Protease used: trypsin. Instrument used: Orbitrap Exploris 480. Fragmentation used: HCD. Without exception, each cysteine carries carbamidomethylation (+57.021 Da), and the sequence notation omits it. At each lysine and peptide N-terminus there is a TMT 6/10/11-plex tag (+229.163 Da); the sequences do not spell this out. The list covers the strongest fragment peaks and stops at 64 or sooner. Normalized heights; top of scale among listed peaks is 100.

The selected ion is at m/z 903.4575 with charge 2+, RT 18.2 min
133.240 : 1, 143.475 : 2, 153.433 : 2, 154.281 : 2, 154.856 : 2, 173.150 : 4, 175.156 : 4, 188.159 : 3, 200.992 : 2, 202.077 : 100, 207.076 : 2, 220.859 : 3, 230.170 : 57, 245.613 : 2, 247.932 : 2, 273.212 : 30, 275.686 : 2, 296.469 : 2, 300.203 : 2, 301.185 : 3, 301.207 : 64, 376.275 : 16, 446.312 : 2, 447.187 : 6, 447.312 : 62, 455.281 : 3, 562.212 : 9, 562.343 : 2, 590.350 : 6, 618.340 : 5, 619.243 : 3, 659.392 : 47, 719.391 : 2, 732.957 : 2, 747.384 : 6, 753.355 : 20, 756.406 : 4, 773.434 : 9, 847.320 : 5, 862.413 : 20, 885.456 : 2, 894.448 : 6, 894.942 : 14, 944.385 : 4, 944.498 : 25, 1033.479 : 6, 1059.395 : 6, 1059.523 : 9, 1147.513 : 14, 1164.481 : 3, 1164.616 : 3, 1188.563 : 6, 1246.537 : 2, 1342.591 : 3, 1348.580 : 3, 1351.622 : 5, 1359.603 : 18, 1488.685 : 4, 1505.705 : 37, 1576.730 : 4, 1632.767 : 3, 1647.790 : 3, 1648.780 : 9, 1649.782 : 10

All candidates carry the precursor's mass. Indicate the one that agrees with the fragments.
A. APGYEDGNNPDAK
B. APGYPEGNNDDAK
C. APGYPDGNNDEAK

A, which is APGYEDGNNPDAK.

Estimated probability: 99%
Annotated peaks: whole tag 230.170 | a1 273.212 | b1 301.207 | y1 376.275 | internal PGYE 447.187 | y2 447.312 | b3 455.281 | internal PGYED 562.212 | y3 562.343 | a4 590.350 | b4 618.340 | y4 659.392 | a5 719.391 | b5 747.384 | y12^2+ 753.355 | y5-NH3 756.406 | y5 773.434 | b6 862.413 | parent-H2O^2+ 894.448 | parent-NH3^2+ 894.942 | y7 944.498 | b8 1033.479 | y8 1059.523 | b9 1147.513 | y9 1188.563 | y10 1351.622 | b11 1359.603 | y12-NH3 1488.685 | y12 1505.705